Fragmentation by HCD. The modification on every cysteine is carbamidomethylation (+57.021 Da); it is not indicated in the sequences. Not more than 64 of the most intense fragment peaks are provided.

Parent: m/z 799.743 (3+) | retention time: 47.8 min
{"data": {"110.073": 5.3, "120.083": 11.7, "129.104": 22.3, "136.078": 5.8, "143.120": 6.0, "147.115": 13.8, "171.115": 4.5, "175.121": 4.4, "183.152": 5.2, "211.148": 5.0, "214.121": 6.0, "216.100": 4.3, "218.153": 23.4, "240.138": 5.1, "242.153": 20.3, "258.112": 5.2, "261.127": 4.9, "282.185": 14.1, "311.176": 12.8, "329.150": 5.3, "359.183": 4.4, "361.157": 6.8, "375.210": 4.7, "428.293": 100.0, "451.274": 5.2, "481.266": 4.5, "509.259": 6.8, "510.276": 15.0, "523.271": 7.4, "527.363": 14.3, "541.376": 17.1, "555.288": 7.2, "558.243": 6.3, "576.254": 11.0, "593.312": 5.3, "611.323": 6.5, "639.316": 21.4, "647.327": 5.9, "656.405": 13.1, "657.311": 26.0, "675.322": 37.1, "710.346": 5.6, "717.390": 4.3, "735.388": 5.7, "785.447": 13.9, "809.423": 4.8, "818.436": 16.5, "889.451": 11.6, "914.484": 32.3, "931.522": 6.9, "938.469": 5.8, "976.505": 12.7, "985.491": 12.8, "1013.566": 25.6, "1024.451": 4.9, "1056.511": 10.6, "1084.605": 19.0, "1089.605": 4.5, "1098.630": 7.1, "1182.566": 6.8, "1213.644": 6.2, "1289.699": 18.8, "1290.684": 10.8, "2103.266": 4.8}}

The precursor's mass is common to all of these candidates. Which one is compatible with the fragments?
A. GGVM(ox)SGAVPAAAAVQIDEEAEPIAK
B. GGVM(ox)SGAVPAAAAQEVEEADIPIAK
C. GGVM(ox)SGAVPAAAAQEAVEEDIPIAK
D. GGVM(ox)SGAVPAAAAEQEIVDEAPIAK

Pick C, GGVM(ox)SGAVPAAAAQEAVEEDIPIAK.

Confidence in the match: very high
Explained peaks: y4 (428.293), b8 (675.322), y8 (914.484), b8-H2O (657.311), y9 (1013.566), y2 (218.153), y1-H2O (129.104), y10 (1084.605), y5 (541.376), internal PAAAAQ (510.276), internal PIA (282.185), y7 (785.447), y1 (147.115), y6 (656.405), internal PAAA (311.176), b12 (985.491), b7 (576.254), b13 (1056.511), b4 (361.157), b8-CH4SO (611.323), b7-H2O (558.243), y11 (1213.644), b3 (214.121), internal AV-CO (143.120), a8 (647.327), internal AQE (329.150), internal IP-CO (183.152), internal QE (258.112), internal PAA (240.138), internal IP (211.148), internal AV (171.115), internal SGA (216.100)